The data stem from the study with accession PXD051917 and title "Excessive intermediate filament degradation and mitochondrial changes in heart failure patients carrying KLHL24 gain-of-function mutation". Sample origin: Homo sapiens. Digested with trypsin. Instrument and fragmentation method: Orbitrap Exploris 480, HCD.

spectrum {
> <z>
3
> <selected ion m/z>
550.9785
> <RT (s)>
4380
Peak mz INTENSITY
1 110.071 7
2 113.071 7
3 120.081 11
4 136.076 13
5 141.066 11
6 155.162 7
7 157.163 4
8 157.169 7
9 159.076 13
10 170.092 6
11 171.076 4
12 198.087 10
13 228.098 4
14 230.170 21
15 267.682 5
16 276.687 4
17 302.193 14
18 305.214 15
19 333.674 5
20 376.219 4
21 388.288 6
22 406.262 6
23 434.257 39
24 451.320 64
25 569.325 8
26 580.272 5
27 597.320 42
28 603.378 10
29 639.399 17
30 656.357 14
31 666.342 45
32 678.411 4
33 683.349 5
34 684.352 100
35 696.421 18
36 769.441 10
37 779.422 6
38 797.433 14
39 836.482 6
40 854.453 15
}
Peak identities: 136.076 [immonium Y], 141.066 [int. GT-H2O], 159.076 [int. GT], 267.682 [y2-H2O(2+)], 276.687 [y2(2+)], 305.214 [intact tag], 406.262 [a1], 434.257 [b1], 451.320 [y1], 569.325 [a2], 597.320 [b2], 639.399 [y3], 656.357 [a3], 666.342 [b3-H2O], 678.411 [y4-H2O], 684.352 [b3], 696.421 [y4], 769.441 [a4], 779.422 [b4-H2O], 797.433 [b4], 836.482 [y6-H2O], 854.453 [b5]
Putative peptide: (tmtpro)-EYSIGTGSTK(tmtpro) (prob. 99%)
Mods: a TMTpro tag on the N-terminus and a TMTpro tag on K10; Calculated monoisotopic mass: 1649.9121 Da; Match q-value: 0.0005; Protein match: Interferon-induced, double-stranded RNA-activated protein kinase (EIF2AK2, P19525); Protein positions: 141-150; Measured neutral mass: 1649.914 Da